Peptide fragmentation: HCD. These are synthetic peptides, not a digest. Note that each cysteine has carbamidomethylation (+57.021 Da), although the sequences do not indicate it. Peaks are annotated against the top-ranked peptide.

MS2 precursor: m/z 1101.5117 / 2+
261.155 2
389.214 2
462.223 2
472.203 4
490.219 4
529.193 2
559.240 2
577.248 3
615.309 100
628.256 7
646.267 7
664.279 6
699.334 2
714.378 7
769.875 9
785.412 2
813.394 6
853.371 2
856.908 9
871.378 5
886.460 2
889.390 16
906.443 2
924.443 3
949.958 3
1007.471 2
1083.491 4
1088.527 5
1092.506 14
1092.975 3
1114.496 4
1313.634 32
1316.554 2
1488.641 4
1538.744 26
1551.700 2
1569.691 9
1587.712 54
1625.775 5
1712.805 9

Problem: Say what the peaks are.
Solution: 261.155 (y2), 389.214 (y3), 615.309 (y5), 714.378 (y6), 785.412 (y7), 886.460 (y8), 1088.527 (y10), 1313.634 (y13), 1538.744 (y15), 769.875 (y15^2), 1625.775 (y16), 813.394 (y16^2), 1712.805 (y17), 856.908 (y17^2), 906.443 (y18^2), 949.958 (y19^2), 1007.471 (y20^2), 490.219 (b5), 577.248 (b6), 664.279 (b7), 889.390 (b9), 1114.496 (b12), 1316.554 (b14), 1488.641 (b16), 1587.712 (b17), 472.203 (b5-H2O), 559.240 (b6-H2O), 646.267 (b7-H2O), 871.378 (b9-H2O), 1569.691 (b17-H2O), 462.223 (a5), 1092.506 (prec-H2O^2)

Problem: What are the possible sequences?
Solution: TSDSVSSPQPGASDTAVPEQNK
Est. probability: 0.99

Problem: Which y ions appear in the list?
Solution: y2, y3, y5, y6, y7, y8, y10, y13, y15, y16, y17, y18, y19 and y20.

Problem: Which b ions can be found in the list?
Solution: b5, b6, b7, b9, b12, b14, b16 and b17.

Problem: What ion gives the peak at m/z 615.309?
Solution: Ion y5 is the peak at m/z 615.309: the last 5 residues (PEQNK), charge 1+.

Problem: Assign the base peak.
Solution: Ion y5 is the peak at m/z 615.309: the last 5 residues (PEQNK), charge 1+.